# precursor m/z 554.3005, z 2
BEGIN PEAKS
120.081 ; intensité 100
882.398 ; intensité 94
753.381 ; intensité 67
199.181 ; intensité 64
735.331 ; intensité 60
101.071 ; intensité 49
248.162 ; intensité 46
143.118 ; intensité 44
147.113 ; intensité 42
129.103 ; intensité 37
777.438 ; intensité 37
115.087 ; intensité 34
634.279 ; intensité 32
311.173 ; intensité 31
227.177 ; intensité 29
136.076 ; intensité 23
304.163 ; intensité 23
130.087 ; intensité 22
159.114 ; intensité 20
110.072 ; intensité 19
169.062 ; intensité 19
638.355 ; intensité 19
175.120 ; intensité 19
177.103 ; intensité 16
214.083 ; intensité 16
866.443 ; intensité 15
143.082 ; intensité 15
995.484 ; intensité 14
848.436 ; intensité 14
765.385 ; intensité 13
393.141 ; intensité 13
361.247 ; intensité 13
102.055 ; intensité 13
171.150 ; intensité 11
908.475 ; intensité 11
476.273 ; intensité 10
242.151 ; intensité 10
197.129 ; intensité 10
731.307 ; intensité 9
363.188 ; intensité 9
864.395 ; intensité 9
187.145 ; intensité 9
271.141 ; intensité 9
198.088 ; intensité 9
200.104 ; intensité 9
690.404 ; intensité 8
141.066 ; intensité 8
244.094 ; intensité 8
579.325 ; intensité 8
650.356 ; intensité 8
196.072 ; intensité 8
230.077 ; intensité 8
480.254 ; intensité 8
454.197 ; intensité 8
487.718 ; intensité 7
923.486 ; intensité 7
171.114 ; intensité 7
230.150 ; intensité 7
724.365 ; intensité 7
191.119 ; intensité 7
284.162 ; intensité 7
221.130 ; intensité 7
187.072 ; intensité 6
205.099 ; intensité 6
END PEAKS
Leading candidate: GSSVSTILDTK
Confidence in the match: 90%
Modified residues: none
Monoisotopic mass: 1106.5819 Da
Explained intensity: 18%
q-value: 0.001
Organism: Saccharomyces cerevisiae
Fragment matches:
  129.10 y1-H2O
  130.09 y1-NH3
  147.11 y1
  214.08 b3-H2O
  230.15 y2-H2O
  248.16 y2
  363.19 y3
  476.27 y4
  690.40 y6
  777.44 y7

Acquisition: The sample originates from Saccharomyces cerevisiae. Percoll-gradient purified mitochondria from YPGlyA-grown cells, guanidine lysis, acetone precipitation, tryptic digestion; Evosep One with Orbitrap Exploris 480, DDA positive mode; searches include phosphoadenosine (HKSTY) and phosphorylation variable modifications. Recorded for this sample: material: mitochondria; genotype: fmp40 deletion; method: Orbitrap Exploris 480, DDA positive mode. Digestion enzyme: trypsin. Fragmentation | HCD.